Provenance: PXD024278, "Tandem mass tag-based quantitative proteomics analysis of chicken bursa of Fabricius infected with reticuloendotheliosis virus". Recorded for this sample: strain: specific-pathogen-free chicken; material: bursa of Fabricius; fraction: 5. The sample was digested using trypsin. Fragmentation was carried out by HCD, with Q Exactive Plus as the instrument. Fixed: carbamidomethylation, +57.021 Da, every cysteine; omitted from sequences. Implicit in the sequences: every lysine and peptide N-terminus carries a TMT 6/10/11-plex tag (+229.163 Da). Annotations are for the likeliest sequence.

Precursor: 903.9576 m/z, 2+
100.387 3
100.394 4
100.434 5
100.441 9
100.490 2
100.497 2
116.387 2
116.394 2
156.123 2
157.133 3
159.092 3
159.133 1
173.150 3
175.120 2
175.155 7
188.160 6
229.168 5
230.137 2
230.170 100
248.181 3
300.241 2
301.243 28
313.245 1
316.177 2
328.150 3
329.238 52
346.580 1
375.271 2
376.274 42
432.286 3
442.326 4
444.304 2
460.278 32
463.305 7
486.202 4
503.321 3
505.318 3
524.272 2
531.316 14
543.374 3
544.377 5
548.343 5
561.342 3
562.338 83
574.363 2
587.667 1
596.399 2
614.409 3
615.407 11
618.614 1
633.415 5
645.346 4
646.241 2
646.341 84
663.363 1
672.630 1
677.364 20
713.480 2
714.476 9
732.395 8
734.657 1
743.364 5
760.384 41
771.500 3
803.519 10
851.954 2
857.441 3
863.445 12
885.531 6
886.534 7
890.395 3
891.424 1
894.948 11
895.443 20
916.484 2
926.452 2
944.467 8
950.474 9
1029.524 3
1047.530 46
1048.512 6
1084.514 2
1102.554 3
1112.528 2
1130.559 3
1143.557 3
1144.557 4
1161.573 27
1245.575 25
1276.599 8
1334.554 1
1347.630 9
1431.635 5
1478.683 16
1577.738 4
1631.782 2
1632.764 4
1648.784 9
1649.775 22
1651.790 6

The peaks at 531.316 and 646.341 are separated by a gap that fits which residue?
The gap is 115.025, which matches aspartate (D), residue mass 115.027.

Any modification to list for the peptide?
No.

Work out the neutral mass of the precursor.
Applying (m/z − 1.00728) × 2 yields 1805.901 Da.

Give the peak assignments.
376.274 = y(1) | 505.318 = y(2) | 562.338 = y(3) | 677.364 = y(4) | 863.445 = y(5) | 950.474 = y(6) | 1047.530 = y(7) | 524.272 = y(7)++ | 1161.573 = y(8) | 1276.599 = y(9) | 1347.630 = y(10) | 1478.683 = y(11) | 329.238 = b(1) | 460.278 = b(2) | 531.316 = b(3) | 646.341 = b(4) | 760.384 = b(5) | 857.441 = b(6) | 944.467 = b(7) | 1245.575 = b(9) | 1431.635 = b(11) | 1029.524 = y(7)-H2O | 1143.557 = y(8)-H2O | 743.364 = b(5)-NH3 | 926.452 = b(7)-H2O | 1112.528 = b(8)-H2O | 301.243 = a(1) | 432.286 = a(2) | 503.321 = a(3) | 894.948 = prec-H2O++ | 895.443 = prec-NH3++ | 159.092 = imm W | 230.170 = whole tag | 1144.557 = y(8)-H2O isotope

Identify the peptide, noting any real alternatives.
* VMADNPSWDGEK | 0.99

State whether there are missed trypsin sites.
It has none.